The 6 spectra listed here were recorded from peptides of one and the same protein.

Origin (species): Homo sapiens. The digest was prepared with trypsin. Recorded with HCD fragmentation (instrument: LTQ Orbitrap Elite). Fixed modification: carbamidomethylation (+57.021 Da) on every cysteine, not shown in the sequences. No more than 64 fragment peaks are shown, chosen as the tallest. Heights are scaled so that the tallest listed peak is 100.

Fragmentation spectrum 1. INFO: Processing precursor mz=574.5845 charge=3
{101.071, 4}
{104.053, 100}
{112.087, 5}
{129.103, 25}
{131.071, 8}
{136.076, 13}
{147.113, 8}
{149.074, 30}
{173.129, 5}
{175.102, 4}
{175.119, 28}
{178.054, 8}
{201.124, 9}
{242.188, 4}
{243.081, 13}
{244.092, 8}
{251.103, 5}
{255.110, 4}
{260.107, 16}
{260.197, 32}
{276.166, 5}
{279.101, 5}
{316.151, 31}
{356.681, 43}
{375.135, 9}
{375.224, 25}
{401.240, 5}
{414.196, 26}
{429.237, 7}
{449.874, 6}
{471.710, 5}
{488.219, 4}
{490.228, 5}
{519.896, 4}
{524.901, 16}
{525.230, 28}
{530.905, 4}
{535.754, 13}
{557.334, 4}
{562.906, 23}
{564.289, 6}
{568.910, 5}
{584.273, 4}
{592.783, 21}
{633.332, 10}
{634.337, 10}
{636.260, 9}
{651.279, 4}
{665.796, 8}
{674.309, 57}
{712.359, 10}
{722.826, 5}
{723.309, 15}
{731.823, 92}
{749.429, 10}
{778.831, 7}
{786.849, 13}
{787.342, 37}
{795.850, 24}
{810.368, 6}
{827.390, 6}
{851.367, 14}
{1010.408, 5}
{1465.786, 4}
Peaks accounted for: 175.119 [y1 +R], 712.359 [y5], 356.681 [y5^2], 827.390 [y6 +D], 414.196 [y6^2], 471.710 [y7^2 +D], 535.754 [y8^2 +K], 592.783 [y9^2 +N], 674.309 [y10^2 +Y], 449.874 [y10^3], 731.823 [y11^2 +D], 488.219 [y11^3], 795.850 [y12^2 +Q], 530.905 [y12^3], 260.107 [b2 +MQ], 375.135 [b3 +D], 564.289 [y4-17], 810.368 [y6-17], 584.273 [y9-17^2], 665.796 [y10-17^2], 722.826 [y11-18^2], 723.309 [y11-17^2], 786.849 [y12-18^2], 787.342 [y12-17^2], 243.081 [b2-17], 568.910 [precursor-17^3], 244.092 [internal-QD], 251.103 [internal-SY], 101.071 [Imm-Q], 104.053 [Imm-M], 112.087 [Imm-R-17], 136.076 [Imm-Y]
Candidate: MQDYNKDDMSYRR
Probability: 0.99

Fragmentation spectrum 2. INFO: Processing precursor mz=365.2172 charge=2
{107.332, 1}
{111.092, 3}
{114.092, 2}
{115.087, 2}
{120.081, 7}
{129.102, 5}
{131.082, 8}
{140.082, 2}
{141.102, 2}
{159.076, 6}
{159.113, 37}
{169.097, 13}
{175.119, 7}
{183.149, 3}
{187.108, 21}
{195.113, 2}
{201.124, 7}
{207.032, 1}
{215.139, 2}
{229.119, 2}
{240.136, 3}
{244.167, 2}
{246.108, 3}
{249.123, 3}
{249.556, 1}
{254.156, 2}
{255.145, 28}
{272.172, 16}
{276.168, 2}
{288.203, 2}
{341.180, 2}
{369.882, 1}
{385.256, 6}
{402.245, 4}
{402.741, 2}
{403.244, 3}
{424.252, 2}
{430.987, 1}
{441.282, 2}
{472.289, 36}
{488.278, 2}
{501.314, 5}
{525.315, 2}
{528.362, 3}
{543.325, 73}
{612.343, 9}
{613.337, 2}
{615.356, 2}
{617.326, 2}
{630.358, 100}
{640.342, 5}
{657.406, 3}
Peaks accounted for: 175.119 [y1 +R], 272.172 [y2 +P], 385.256 [y3 +L], 472.289 [y4 +S], 543.325 [y5 +A], 630.358 [y6 +S], 187.108 [b2 +VS], 255.145 [y2-17], 525.315 [y5-18], 612.343 [y6-18], 613.337 [y6-17], 169.097 [b2-18], 240.136 [b3-18], 159.113 [a2], 131.082 [internal-SA-28], 159.076 [internal-SA], 201.124 [internal-SL], 246.108 [internal-SAS]
Candidate: VSASLPR
Probability: 0.99

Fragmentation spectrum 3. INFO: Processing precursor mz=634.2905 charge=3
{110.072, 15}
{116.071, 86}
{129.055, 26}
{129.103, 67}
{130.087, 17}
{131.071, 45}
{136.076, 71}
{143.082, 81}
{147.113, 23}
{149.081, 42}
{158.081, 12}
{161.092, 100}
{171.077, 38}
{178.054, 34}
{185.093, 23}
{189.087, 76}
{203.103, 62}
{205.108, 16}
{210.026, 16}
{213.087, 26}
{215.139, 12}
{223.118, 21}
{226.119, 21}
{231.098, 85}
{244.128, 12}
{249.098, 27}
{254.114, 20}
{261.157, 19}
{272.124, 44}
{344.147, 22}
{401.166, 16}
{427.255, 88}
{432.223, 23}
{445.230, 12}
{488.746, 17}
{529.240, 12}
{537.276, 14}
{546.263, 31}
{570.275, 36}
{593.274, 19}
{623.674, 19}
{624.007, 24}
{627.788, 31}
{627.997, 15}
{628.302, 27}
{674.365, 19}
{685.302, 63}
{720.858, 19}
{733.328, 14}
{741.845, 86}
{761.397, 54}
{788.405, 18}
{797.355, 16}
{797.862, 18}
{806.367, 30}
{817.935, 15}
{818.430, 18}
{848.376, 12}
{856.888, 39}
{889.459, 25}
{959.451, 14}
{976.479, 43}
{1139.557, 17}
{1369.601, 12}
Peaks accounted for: 147.113 [y1 +K], 261.157 [y2 +N], 432.223 [y4 +GN], 546.263 [y5 +N], 674.365 [y6 +K], 788.405 [y7 +N], 889.459 [y8 +T], 445.230 [y8^2], 976.479 [y9 +S], 488.746 [y9^2], 1139.557 [y10 +Y], 570.275 [y10^2], 627.788 [y11^2 +D], 1369.601 [y12 +D], 685.302 [y12^2], 741.845 [y13^2 +L], 806.367 [y14^2 +E], 856.888 [y15^2 +T], 189.087 [b2 +ST], 129.103 [y1-18], 130.087 [y1-17], 244.128 [y2-17], 529.240 [y5-17], 959.451 [y9-17], 733.328 [y13-17^2], 797.355 [y14-18^2], 797.862 [y14-17^2], 848.376 [y15-17^2], 171.077 [b2-18], 272.124 [b3-18], 401.166 [b4-18], 161.092 [a2], 185.093 [internal-TT-18], 203.103 [internal-TT], 213.087 [internal-TE-18], 231.098 [internal-TE], 344.147 [internal-LDD], 136.076 [Imm-Y]
Candidate: STTELDDYSTNKNGNNK
Probability: 0.99

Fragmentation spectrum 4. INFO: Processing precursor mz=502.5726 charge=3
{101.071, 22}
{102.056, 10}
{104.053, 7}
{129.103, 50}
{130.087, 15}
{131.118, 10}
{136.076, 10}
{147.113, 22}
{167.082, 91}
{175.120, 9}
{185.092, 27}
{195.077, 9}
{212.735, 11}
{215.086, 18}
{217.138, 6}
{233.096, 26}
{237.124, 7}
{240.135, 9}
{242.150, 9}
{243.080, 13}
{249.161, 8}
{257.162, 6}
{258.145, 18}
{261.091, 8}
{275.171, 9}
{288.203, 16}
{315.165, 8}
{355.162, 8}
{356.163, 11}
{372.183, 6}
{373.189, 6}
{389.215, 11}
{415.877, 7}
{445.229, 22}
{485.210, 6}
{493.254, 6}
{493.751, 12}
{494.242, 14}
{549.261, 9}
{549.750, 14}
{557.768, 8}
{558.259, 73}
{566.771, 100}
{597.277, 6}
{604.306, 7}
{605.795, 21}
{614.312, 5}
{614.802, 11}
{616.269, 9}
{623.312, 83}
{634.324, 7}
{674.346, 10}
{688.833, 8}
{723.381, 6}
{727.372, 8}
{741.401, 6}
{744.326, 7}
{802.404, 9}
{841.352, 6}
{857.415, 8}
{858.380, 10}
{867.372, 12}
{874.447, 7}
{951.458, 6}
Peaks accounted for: 147.113 [y1 +K], 275.171 [y2 +Q], 389.215 [y3 +N], 604.306 [y5 +SQ], 445.229 [y7^2 +RE], 566.771 [y9^2 +QD], 623.312 [y10^2 +L], 415.877 [y10^3], 688.833 [y11^2 +M], 261.091 [b2 +EM], 616.269 [b10^2], 129.103 [y1-18], 130.087 [y1-17], 257.162 [y2-18], 258.145 [y2-17], 557.768 [y9-18^2], 558.259 [y9-17^2], 614.312 [y10-18^2], 614.802 [y10-17^2], 243.080 [b2-18], 356.163 [b3-18], 485.210 [b4-17], 102.056 [a1], 233.096 [a2], 242.150 [internal-LQ], 373.189 [internal-MLQ], 101.071 [Imm-Q], 104.053 [Imm-M]
Candidate: EMLQDRESQNQK
Probability: 0.99

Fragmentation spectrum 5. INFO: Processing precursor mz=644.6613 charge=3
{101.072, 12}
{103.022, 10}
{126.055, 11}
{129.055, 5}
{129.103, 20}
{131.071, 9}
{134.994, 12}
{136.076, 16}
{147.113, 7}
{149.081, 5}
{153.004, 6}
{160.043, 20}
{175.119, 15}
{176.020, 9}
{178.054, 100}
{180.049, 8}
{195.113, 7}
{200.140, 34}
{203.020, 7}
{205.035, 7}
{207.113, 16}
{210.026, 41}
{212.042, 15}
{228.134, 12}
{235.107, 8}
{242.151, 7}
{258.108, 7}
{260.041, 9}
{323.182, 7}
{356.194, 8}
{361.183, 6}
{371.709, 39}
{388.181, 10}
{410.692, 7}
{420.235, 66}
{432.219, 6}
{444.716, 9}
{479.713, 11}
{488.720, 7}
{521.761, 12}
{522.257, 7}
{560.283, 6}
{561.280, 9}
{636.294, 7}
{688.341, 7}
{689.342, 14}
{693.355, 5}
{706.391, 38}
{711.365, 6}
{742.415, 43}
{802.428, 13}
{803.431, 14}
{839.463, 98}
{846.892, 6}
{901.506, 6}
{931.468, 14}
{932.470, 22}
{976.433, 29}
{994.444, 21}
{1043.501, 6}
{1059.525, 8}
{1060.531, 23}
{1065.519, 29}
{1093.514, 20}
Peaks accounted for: 147.113 [y1 +K], 323.182 [y7^2], 742.415 [y8 +P], 371.709 [y8^2], 839.463 [y9 +P], 420.235 [y9^2], 235.107 [b2 +AY], 636.294 [b5 +MRN], 410.692 [b7^2 +PS], 994.444 [b9 +SS], 1093.514 [b10 +V], 129.103 [y1-18], 976.433 [b9-18], 488.720 [b9-18^2], 207.113 [a2], 1065.519 [a10], 136.076 [Imm-Y]
Candidate: AYMRNPSSSVPPPSAGSVK
Probability: 0.99

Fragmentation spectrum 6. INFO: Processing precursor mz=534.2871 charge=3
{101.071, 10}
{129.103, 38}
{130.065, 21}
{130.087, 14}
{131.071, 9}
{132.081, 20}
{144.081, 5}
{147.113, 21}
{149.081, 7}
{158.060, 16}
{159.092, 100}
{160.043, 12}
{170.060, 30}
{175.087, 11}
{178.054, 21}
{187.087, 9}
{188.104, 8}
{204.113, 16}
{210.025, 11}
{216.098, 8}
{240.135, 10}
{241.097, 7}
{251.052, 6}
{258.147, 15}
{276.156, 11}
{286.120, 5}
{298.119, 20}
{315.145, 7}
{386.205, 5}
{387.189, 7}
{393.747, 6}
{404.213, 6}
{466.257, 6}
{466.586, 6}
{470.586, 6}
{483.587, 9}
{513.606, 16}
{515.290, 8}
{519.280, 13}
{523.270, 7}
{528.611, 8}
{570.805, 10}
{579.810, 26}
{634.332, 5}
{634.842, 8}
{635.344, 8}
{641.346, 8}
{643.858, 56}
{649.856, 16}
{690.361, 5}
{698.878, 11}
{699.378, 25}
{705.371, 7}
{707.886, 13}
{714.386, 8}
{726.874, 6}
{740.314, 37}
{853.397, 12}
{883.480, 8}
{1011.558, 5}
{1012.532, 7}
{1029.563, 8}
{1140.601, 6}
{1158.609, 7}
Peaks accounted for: 147.113 [y1 +K], 276.156 [y2 +E], 404.213 [y3 +Q], 393.747 [y6^2 +RLL], 1029.563 [y8 +QD], 515.290 [y8^2], 1158.609 [y9 +E], 579.810 [y9^2], 643.858 [y10^2 +K], 707.886 [y11^2 +Q], 315.145 [b2 +WQ], 129.103 [y1-18], 130.087 [y1-17], 258.147 [y2-18], 386.205 [y3-18], 387.189 [y3-17], 1011.558 [y8-18], 1012.532 [y8-17], 1140.601 [y9-18], 570.805 [y9-18^2], 635.344 [y10-17^2], 698.878 [y11-18^2], 699.378 [y11-17^2], 298.119 [b2-17], 528.611 [precursor-17^3], 101.071 [Imm-Q], 159.092 [Imm-W]
Candidate: WQKEQDRLLQEK
Probability: 0.99

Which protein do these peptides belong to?
LIM domain only protein 7 (LMO7, Q8WWI1).